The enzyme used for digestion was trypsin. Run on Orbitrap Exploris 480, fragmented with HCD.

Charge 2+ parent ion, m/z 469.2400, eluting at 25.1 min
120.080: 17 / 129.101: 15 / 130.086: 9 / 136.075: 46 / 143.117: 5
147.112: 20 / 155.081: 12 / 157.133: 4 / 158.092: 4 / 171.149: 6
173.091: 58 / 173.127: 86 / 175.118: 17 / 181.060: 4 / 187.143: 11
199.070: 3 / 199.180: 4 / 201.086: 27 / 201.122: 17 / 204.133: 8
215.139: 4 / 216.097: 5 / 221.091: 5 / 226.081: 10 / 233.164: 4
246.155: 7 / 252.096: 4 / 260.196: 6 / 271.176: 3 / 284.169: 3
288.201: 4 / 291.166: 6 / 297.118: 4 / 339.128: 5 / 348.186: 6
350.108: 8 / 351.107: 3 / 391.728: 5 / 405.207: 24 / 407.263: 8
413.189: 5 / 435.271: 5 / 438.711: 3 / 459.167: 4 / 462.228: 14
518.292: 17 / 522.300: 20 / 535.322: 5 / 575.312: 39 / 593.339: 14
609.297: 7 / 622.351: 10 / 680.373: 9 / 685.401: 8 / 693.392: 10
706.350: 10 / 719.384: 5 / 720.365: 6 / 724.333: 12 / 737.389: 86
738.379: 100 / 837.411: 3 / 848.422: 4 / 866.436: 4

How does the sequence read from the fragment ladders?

Precursor record: m/z 469.2400 | charge 2+ | neutral mass 936.465 Da.

Here is the y series, read from the C-terminus and starting from water plus a proton (19.018):
y1 175.118: +156.100 = R
y2 288.201: +113.083 = L/I
y3 435.271: +147.070 = F
y4 522.300: +87.029 = S
y5 593.339: +71.039 = A
y6 680.373: +87.034 = S
y7 737.389: +57.016 = G
y8 866.436: +129.047 = E
From the end of the y ladder to the whole peptide (MH+): 71.04 = A

Spectrum assigned to AEGSASFLR (calc. 936.466 Da). Note that the steps do not separate L from I.

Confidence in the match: 0.99
Assigned peaks: 120.08 (imm F), 158.09 (y1-17), 173.09 (a2), 175.12 (y1), 201.09 (b2), 216.10 (int(GSA)), 271.18 (y2-17), 288.20 (y2), 435.27 (y3), 522.30 (y4), 593.34 (y5), 680.37 (y6), 719.38 (y7-18), 720.37 (y7-17), 737.39 (y7), 848.42 (y8-18), 866.44 (y8)